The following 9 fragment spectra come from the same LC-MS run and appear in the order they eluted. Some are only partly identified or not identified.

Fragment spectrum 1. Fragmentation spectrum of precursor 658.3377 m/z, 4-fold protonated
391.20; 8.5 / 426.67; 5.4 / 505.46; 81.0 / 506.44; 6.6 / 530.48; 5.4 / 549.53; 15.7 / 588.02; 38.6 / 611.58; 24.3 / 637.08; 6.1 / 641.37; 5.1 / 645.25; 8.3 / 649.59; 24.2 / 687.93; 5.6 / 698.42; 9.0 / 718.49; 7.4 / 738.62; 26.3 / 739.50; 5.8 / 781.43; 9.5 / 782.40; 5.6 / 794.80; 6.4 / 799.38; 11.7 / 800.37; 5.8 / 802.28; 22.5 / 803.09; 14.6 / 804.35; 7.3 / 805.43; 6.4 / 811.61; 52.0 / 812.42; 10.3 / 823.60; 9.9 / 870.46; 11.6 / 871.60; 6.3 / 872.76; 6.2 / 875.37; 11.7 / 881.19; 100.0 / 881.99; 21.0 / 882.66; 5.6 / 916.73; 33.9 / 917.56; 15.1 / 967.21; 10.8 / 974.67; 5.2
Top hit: KVC[+57.0215]YFTAN[+0.9840]GITHIDYKDTELLK (85%)
Formula: C119H184N28O37S
Protein match: Small ribosomal subunit protein bS18 (rpsR, A6QE49)
Interpreted peaks:
  718.49 y6
  505.46 y8^2
  687.93 y11^2
  738.62 y12^2
  530.48 y13^3
  823.60 y14^2
  549.53 y14^3
  881.19 y15^2
  588.02 y15^3
  916.73 y16^2
  611.58 y16^3
  967.21 y17^2
  645.25 y17^3
  698.42 b5
  799.38 b6
  870.46 b7
  811.61 b14^2
  781.43 b6-H2O
  800.37 b6 13C
  871.60 b7 13C

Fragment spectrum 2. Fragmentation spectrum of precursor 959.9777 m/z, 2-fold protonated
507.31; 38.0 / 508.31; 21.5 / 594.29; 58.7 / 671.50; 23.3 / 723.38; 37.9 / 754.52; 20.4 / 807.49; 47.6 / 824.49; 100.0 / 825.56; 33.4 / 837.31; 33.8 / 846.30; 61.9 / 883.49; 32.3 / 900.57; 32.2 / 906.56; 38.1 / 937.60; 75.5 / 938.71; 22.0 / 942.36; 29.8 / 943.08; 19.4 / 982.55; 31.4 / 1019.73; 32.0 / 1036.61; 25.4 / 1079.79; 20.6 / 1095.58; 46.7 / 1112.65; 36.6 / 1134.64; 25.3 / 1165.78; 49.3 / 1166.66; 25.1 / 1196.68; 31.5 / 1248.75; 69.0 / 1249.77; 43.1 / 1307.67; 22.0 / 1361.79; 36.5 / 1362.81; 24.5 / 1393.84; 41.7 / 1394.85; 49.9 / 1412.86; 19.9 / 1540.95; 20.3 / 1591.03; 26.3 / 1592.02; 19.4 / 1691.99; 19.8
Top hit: [+57.0215]-GNPTVEVEVLTESGAFGR (70%)
Interpreted peaks:
  507.31 y5
  594.29 y6
  723.38 y7
  824.49 y8
  937.60 y9
  1036.61 y10
  1165.78 y11
  1393.84 y13
  846.30 y16^2
  754.52 b7
  883.49 b8
  982.55 b9
  1095.58 b10
  1196.68 b11
  1412.86 b13
  1540.95 b15
  1307.67 b12-H2O
  825.56 y8 13C
  938.71 y9 13C
  1166.66 y11 13C

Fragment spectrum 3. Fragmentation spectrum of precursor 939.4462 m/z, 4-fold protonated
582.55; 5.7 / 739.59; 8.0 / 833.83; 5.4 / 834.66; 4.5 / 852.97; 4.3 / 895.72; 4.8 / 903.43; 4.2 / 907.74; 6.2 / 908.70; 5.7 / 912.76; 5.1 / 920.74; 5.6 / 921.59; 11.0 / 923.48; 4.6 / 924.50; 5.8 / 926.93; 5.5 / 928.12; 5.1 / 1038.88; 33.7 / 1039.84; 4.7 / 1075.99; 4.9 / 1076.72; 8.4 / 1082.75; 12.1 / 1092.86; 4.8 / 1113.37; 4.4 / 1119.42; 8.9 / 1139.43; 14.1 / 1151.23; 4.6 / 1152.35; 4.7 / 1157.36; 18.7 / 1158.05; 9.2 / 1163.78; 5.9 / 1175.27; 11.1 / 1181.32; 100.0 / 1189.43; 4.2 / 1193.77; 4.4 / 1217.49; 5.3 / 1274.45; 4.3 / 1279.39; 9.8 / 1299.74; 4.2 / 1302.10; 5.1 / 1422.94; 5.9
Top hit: NVADQIGATTHVGNVLSSDTFYNADPTFNDAWK[+58.0055]K (30%)
Interpreted peaks:
  1279.39 y10
  1082.75 y18^2
  1139.43 y19^2
  1038.88 y28^3
  1076.72 y29^3
  1119.42 y30^3
  1181.32 y32^3
  739.59 b15^2
  1175.27 y32-H2O^3

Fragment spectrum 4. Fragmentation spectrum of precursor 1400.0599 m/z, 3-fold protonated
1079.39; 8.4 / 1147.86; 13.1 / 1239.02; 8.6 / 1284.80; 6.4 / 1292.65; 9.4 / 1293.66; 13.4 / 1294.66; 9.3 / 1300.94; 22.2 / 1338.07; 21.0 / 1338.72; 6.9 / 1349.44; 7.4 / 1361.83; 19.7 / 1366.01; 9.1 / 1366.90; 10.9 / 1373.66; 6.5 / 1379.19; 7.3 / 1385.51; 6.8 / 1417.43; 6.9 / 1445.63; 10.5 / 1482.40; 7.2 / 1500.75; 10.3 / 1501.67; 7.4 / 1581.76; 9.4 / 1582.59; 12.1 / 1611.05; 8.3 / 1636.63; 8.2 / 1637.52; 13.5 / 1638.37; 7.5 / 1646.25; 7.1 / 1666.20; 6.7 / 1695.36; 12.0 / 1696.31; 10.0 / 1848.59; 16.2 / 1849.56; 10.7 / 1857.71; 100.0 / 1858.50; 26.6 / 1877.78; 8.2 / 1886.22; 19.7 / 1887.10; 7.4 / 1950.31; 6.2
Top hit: unassigned

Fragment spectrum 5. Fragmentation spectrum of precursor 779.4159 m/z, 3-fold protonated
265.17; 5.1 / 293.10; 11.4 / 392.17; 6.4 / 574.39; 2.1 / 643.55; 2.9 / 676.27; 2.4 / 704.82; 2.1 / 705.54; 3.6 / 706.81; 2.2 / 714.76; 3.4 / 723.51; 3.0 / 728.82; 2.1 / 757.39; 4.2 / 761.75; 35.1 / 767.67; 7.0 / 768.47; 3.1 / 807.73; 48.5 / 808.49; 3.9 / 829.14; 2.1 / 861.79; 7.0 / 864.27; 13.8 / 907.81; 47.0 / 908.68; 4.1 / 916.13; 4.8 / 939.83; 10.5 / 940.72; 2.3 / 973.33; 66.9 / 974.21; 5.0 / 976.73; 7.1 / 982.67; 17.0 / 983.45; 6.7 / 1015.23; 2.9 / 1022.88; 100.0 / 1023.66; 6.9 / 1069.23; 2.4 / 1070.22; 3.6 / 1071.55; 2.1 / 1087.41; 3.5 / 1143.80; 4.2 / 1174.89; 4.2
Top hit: YEVMSIPTLIVFK[+57.0215]DGQPVDK (25%) / YEVMSIPTLIVFKD[+57.0215]GQPVDK (10%)
Interpreted peaks (top candidate):
  807.73 y14^2
  864.27 y15^2
  907.81 y16^2
  973.33 y17^2
  1022.88 y18^2
  293.10 b2
  392.17 b3
  723.51 b6
  574.39 b10^2
  939.83 b16^2
  265.17 a2

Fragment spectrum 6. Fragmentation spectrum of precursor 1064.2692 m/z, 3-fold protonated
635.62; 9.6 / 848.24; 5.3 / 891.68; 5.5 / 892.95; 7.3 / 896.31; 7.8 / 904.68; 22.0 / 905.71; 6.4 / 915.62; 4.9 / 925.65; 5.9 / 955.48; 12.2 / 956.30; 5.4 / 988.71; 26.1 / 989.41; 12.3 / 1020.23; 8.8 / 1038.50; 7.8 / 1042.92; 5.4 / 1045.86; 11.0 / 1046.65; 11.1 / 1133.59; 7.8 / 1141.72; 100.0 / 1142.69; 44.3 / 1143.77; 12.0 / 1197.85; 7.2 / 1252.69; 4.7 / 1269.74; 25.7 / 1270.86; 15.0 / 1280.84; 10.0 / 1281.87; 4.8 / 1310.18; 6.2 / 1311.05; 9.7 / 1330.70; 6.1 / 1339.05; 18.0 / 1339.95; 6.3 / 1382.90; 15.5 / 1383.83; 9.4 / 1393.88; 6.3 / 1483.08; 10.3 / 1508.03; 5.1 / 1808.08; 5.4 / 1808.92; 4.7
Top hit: ILTGEGPKELLELNSNVIKPENIVLIGMR isolated at M+1 (85%)
Formula: C142H245N37O43S
Protein match: Arginase (arg, P60087)
Interpreted peaks:
  915.62 y8
  1141.72 y10
  1269.74 y11
  635.62 y11^2
  1382.90 y12
  955.48 y17^2
  1020.23 y18^2
  1197.85 y21^2
  1310.18 y23^2
  1339.05 y24^2
  892.95 y24^3
  988.71 y27^3
  925.65 b9
  1038.50 b10
  1280.84 b12
  1393.88 b13
  1508.03 b14
  1808.08 b17
  904.68 b17^2
  1142.69 y10 13C
  1270.86 y11 13C
  1281.87 b12 13C
  1383.83 y12 13C
  1808.92 b17 13C

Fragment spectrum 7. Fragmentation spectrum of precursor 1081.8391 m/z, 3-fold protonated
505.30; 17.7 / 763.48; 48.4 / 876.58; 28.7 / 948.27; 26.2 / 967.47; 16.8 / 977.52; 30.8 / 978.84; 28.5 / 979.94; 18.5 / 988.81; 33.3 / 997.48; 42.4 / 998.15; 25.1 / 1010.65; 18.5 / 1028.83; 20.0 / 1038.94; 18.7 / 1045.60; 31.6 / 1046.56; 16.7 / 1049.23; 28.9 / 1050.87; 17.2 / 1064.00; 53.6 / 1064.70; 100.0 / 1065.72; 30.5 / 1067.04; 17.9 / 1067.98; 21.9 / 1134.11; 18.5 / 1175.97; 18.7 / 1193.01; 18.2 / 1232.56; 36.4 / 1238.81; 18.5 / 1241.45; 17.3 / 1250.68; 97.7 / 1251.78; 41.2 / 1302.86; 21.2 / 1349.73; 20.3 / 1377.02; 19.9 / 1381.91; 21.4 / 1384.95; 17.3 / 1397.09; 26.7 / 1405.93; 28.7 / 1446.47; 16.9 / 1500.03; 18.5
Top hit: NLGIH[+57.0215]VASPVFDGANDDDVWSTIEEAGMAR (15%) / [+57.0215]-NLGIHVASPVFDGANDDDVWSTIEEAGMAR (15%)
Interpreted peaks (top candidate):
  505.30 y5
  763.48 y7
  876.58 y8
  977.52 y9
  1064.70 y10
  1250.68 y11
  1349.73 y12
  1045.60 b10
  948.27 b18^2
  997.48 b19^2
  1134.11 b21^2
  1405.93 b26^2
  988.81 b19-H2O^2
  1241.45 b23^2 or y23^2
  1500.03 b28^2 or y28-H2O^2
  1046.56 b10 13C
  1065.72 y10 13C
  1251.78 y11 13C

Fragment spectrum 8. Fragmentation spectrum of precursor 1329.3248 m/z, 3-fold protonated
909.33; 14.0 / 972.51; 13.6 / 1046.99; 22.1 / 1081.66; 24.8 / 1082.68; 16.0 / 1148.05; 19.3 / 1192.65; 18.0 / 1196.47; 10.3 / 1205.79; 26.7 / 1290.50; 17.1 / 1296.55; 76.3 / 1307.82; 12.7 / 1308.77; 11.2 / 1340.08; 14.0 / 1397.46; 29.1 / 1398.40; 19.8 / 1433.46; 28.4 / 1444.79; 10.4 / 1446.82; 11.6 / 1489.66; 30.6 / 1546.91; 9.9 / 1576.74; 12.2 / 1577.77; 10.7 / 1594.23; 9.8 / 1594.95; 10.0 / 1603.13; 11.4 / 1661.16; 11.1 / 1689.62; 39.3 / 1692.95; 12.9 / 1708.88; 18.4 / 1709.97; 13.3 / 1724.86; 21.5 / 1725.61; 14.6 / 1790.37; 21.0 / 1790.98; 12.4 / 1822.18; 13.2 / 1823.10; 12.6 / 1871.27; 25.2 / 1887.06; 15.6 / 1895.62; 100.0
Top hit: VPPIMAGDQVLANGVIDSDGN[+0.9840]VIYTFTDYVNTKDDVK isolated at M+1 (50%) / VPPIMAGDQVLANGVIDSDGNVIYTFTDYVN[+0.9840]TKDDVK isolated at M+1 (30%) / VPPIMAGDQVLAN[+0.9840]GVIDSDGNVIYTFTDYVNTKDDVK isolated at M+1 (10%)
Protein match: Clumping factor A (clfA, Q53653)
Interpreted peaks (top candidate):
  1081.66 y9
  1444.79 y12
  1708.88 y14
  1046.99 y18^2
  1148.05 y20^2
  1205.79 y21^2
  1340.08 y24^2
  1397.46 y25^2
  1489.66 y27^2
  1603.13 y29^2
  1192.65 b12
  1709.97 y14 13C

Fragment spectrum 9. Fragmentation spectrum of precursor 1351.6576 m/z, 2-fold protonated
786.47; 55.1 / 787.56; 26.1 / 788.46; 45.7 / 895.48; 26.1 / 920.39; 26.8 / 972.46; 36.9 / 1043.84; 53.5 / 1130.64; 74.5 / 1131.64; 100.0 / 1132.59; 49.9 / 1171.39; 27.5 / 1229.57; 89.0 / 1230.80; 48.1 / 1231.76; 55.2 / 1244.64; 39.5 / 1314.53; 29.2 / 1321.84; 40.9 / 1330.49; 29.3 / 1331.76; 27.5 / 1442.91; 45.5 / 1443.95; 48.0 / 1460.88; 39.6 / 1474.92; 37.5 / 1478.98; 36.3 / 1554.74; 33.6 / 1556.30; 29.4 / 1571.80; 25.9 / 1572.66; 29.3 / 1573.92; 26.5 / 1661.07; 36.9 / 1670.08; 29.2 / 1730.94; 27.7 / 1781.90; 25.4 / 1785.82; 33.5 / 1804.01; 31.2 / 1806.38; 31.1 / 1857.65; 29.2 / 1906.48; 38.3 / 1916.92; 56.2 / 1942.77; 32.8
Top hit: no peptide assigned

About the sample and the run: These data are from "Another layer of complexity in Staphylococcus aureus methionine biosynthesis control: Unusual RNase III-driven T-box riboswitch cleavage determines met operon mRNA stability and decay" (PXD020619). The analysed material came from Staphylococcus aureus subsp. aureus str. Newman. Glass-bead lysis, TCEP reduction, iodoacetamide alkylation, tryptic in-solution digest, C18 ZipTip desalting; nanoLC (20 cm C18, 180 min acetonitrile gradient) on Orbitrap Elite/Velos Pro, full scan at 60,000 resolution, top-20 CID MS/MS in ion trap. Sample conditions: strain: Newman; material: cells; medium: chemically defined medium without methionine; treatment: methionine addition after methionine deprivation; dose: 10 mM methionine; time: 240 min after methionine addition; method: Orbitrap Elite, label-free. Protease used: trypsin. Precursors were fragmented using CID. Fragments were measured at unit resolution, so match them within 0.5 m/z.